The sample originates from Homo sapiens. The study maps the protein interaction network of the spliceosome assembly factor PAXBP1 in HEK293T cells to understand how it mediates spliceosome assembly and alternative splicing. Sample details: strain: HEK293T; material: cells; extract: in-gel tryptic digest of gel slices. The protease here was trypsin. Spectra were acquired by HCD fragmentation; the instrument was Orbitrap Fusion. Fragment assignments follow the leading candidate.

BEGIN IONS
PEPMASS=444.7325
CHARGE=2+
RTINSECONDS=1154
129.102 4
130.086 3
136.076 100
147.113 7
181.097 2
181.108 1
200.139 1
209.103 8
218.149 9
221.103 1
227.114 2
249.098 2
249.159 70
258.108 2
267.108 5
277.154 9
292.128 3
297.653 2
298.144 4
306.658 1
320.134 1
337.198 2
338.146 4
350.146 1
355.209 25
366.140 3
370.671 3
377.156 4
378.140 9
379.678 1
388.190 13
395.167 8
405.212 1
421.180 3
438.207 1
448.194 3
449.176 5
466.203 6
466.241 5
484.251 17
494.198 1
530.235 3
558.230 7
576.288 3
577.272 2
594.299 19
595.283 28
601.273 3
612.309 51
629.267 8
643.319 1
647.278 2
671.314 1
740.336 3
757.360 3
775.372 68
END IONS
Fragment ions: y1 (147.113) | y2 (218.149) | y3 (355.209) | y4 (484.251) | y5 (612.309) | y5++ (306.658) | y6 (775.372) | y6++ (388.190) | b2 (277.154) | b3 (405.212) | b5 (671.314) | y1-H2O (129.102) | y1-NH3 (130.086) | y2-H2O (200.139) | y3-H2O (337.198) | y4-H2O (466.241) | y5-H2O (594.299) | y5-NH3 (595.283) | y5-H2O++ (297.653) | y5-NH3++ (298.144) | y6-H2O (757.360) | y6-NH3++ (379.678) | a2 (249.159) | a5 (643.319) | HA-CO internal (181.108) | HA internal (209.103) | EH-H2O internal (249.098) | QE internal (258.108) | EH internal (267.108) | YQ internal (292.128) | EHA-H2O internal (320.134) | EHA internal (338.146) | QEH-H2O internal (377.156) | QEH internal (395.167) | QEHA internal (466.203) | YQEH internal (558.230) | imm Y (136.076)
Peptide: LYQEHAK
Assignment confidence: very strong
Mods: none; Calculated monoisotopic mass: 887.4501 Da; Explained intensity: 89%; Backbone bonds with an ion: 6 of 6; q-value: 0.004; Protein's organism: Homo sapiens; Residues the ladder does not order: none